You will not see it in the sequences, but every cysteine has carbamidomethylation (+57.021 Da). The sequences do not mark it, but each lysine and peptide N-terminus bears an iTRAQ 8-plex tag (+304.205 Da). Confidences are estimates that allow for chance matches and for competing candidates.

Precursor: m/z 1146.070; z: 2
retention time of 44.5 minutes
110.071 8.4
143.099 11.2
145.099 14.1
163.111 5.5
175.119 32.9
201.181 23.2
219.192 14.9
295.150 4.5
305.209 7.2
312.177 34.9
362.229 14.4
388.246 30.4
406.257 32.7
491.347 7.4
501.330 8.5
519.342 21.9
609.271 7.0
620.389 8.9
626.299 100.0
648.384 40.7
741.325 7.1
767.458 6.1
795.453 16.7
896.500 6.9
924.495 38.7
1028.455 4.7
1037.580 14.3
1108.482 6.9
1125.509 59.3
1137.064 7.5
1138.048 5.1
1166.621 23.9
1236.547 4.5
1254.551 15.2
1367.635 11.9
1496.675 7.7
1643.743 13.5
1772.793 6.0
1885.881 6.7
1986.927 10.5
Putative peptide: TLEFEIEPGMVDGQEHR
Match confidence: very strong
Calculated mass: 2290.1207 Da; Share of listed intensity explained: 81%; Backbone bonds with an ion: 12 of 16; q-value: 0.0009; Organism: Penaeus vannamei; Neutral mass: 2290.125 Da
Peak labels:
- y5, 626.299
- y10, 1125.509
- b3, 648.384
- b5, 924.495
- y2, 312.177
- y1, 175.119
- b1, 406.257
- b7, 1166.621
- b2, 519.342
- b4, 795.453
- y11, 1254.551
- b6, 1037.580
- y14, 1643.743
- y12, 1367.635
- a3, 620.389
- b2-H2O, 501.330
- immonium H, 110.071
- y13, 1496.675
- prec-H2O(2+), 1137.064
- a2, 491.347
- y6, 741.325
- y5-NH3, 609.271
- y10-NH3, 1108.482
- a5, 896.500
- y16, 1885.881
- a4, 767.458
- y15, 1772.793
- y9, 1028.455
- y11-H2O, 1236.547
- y2-NH3, 295.150

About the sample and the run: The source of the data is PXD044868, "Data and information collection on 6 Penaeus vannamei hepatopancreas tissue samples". The sample was obtained from Penaeus vannamei. Experimental condition: material: hepatopancreas; treatment: white spot syndrome virus infection; time: 12 h post infection. The protease here was trypsin. Recorded on Q Exactive HF.